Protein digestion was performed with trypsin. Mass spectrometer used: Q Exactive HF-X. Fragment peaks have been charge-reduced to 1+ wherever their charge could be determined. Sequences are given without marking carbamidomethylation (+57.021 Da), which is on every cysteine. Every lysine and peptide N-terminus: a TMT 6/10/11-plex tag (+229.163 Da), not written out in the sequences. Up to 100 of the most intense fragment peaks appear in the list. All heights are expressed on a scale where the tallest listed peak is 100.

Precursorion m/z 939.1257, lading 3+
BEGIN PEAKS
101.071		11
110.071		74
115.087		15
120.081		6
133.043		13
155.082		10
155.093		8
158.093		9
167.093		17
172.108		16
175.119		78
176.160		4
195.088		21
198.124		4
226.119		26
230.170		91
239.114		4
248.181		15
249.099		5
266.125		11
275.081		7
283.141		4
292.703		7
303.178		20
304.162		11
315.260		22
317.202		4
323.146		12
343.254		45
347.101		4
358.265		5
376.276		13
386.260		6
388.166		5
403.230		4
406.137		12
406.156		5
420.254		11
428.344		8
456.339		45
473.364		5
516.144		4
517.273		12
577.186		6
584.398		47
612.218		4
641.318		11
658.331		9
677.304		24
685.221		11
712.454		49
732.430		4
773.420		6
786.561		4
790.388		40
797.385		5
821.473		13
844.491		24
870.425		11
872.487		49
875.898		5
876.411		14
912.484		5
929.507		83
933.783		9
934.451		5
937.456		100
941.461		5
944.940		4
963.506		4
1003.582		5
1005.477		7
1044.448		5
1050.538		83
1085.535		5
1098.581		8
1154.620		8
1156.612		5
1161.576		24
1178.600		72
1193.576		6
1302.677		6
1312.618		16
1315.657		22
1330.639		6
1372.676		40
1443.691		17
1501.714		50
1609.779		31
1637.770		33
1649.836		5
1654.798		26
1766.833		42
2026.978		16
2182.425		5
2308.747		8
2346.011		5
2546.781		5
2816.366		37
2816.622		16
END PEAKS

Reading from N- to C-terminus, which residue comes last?
That is arginine (R).

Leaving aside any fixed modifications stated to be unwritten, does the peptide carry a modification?
None to report.

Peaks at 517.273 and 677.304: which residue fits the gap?
A residue mass of 160.031, that of cysteine (C) with carbamidomethylation, matches the observed gap of 160.031.

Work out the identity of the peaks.
y1+ +R 175.119
y2+ +E 304.162
y3+ +V 403.230
y4+ +N 517.273
y5+ +C 677.304
y6+ +L 790.388
y7+ +F 937.456
y8+ +L 1050.538
y9+ +Q 1178.600
y10+ +H 1315.657
y10++ 658.331
y11+ +G 1372.676
y12+ +E 1501.714
b1+ +L 343.254
b2+ +L 456.339
b3+ +Q 584.398
b4+ +Q 712.454
b5+ +C 872.487
b6+ +G 929.507
b8+ +PQ 1154.620
b10+ +CE 1443.691
b12+ +GH 1637.770
y1-NH3+ 158.093
y9-NH3+ 1161.576
b6-NH3+ 912.484
b20-NH3++ 1312.618
a1+ 315.260
a2+ 428.344
a5+ 844.491
a12+ 1609.779
internal GP 155.082
internal GH-CO 167.093
internal GH 195.088
internal PQ-CO 198.124
internal PQ 226.119
internal HQ 266.125
internal CN 275.081
internal GPQ 283.141
internal GHQ 323.146
internal CEG 347.101
internal LCN 388.166
immonium Q 101.071
immonium H 110.071
immonium F 120.081
immonium C(cam) 133.043
tag ion 230.170

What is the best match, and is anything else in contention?
LLQQCGPQCEGHQLFLCNVER
Confidence: 0.99

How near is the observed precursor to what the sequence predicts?
m/z (calc) = 939.1262; error = -0.5 ppm.

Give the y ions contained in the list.
y1, y2, y3, y4, y5, y6, y7, y8, y9, y10, y11 and y12.

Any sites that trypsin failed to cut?
Zero.

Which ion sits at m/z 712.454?
That's b4+ at m/z 712.454, in other words the first 4 residues (LLQQ), charge 1+.